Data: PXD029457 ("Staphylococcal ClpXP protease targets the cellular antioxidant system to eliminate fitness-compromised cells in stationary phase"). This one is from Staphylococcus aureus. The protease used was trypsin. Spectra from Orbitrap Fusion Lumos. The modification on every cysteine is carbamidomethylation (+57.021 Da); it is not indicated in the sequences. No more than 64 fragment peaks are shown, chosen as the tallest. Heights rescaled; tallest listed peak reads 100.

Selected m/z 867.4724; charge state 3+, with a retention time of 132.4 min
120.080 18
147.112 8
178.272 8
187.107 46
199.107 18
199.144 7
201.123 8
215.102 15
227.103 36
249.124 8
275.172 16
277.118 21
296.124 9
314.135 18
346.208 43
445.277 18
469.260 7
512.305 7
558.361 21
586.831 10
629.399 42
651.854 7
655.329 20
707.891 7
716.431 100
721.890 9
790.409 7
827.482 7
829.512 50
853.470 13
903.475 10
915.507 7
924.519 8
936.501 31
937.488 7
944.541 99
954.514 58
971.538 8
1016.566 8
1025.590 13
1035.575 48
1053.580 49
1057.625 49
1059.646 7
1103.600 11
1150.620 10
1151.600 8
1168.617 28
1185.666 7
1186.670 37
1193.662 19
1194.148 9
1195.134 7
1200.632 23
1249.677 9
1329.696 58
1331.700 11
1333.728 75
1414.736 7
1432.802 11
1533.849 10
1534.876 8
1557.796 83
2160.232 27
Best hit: DVPESLLDK[Butyryl]TVFELDLSALVAGAK
Chance of being right: 0.40
Lower-ranked matches: DVPESLLDK[Butyryl]TVFEIDLSALVAGAK [0.40]
The sequence fits with Ile and with Leu.
Observed mass: 2599.395 Da
Fragment ions for the first candidate: {"716.431": "y8", "944.541": "y10", "1333.728": "y13", "829.512": "y9", "1057.625": "y11", "187.107": "a2", "346.208": "y4", "629.399": "y7", "1186.670": "y12", "227.103": "internal-PE", "1168.617": "b10", "2160.232": "y20", "558.361": "y6", "277.118": "internal-FE", "655.329": "internal-PESLLD", "1193.662": "y22 2+", "445.277": "y5", "120.080": "imm(F)", "199.107": "internal-PE-CO", "314.135": "internal-PES", "275.172": "y3", "215.102": "b2", "1432.802": "y14", "1533.849": "y15", "1249.677": "b11-H2O", "296.124": "internal-PES-H2O", "249.124": "internal-FE-CO", "147.112": "y1", "971.538": "y18-H2O 2+", "201.123": "y2-NH3", "1414.736": "b12", "915.507": "y17-NH3 2+"}